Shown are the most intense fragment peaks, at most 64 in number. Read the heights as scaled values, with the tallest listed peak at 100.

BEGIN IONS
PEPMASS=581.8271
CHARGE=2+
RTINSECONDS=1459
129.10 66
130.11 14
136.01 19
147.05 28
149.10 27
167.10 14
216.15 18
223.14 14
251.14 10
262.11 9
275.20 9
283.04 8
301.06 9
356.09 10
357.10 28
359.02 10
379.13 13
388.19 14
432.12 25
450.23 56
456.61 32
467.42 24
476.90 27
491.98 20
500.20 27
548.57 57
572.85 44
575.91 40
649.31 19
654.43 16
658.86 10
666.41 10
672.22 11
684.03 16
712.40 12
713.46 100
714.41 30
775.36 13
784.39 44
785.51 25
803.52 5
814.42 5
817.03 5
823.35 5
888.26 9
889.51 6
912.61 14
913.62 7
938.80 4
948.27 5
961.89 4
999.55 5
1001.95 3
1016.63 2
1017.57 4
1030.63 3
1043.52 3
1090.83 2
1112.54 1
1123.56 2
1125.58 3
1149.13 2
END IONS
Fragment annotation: 147.05: y1 | 275.20: y2 | 388.19: y3 | 713.46: y6 | 357.10: y6^2+ | 784.39: y7 | 912.61: y8 | 456.61: y8^2+ | 251.14: b2 | 379.13: b3 | 450.23: b4 | 775.36: b7 | 1016.63: b9 | 129.10: y1-18 | 432.12: b4-18 | 223.14: a2 | 572.85: precursor-18^2+ | 714.41: y6 isotope | 785.51: y7 isotope | 913.62: y8 isotope
Leading candidate: YSKAPLDIQK - 0.99
Modified residues: none | Formula: C53H87N13O16 | Calculated monoisotopic mass: 1161.6394 Da | Precursor error: +0.2 ppm | Share of listed intensity explained: 53% | Bonds covered: 6 of 9 | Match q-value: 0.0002 | Protein's organism: Mus musculus | Measured neutral mass: 1161.640 Da | Order taken from the database: Y1-S2, P5-D7

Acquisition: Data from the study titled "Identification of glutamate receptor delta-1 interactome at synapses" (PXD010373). Species: Mus musculus. Recorded for this sample: strain: Swiss; material: brain synaptic membrane fraction; time: postnatal day 15; extract: immunoprecipitation, on-bead tryptic digest. The proteins were cleaved with trypsin. Spectra were acquired by HCD fragmentation; the instrument was Orbitrap Fusion Lumos. Fragment masses are of low resolution, good to about 0.5 m/z.